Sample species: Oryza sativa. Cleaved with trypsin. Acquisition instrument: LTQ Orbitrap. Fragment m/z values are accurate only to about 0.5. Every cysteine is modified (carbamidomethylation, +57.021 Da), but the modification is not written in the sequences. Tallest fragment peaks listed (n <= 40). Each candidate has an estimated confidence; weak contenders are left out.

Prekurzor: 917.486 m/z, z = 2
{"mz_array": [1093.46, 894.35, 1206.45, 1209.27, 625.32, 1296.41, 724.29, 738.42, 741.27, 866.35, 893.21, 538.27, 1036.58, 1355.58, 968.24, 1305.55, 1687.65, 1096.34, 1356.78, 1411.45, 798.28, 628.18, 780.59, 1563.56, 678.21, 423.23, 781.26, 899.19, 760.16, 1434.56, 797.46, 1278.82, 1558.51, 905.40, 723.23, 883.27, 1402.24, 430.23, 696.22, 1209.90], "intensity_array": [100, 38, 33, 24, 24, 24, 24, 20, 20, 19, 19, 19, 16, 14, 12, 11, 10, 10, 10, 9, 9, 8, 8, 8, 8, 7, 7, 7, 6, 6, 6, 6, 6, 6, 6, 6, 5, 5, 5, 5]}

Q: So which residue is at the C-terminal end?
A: Lysine [K].

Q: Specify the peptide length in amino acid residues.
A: 17 amino acid residues.

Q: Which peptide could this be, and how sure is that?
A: NGVEEVLGLGQLSDFEK
Estimated confidence: high, 99%
Lower-ranked matches: none in contention

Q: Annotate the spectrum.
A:
- y3, 423.23
- y4 or y10-H2O 2+, 538.27
- y5, 625.32
- b6, 628.18
- b7-H2O, 723.23
- b7-NH3, 724.29
- y6, 738.42
- b7, 741.27
- b8-NH3, 781.26
- b8, 798.28
- y7, 866.35
- a9, 883.27
- b9-H2O, 893.21
- b9-NH3, 894.35
- y8-H2O, 905.40
- b10, 968.24
- y9, 1036.58
- y10, 1093.46
- b11, 1096.34
- y11, 1206.45
- b13, 1296.41
- y12, 1305.55
- b14, 1411.45
- y13, 1434.56
- b15, 1558.51
- y14, 1563.56
- b16, 1687.65

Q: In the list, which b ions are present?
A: b6, b7, b8, b10, b11, b13, b14, b15 and b16.

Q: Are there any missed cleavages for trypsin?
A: There are none.

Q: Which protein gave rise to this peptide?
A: Malate dehydrogenase (Os01g0649100, A2ZW04), residues 301 to 317.

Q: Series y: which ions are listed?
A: y3, y5, y6, y7, y9, y10, y11, y12, y13 and y14.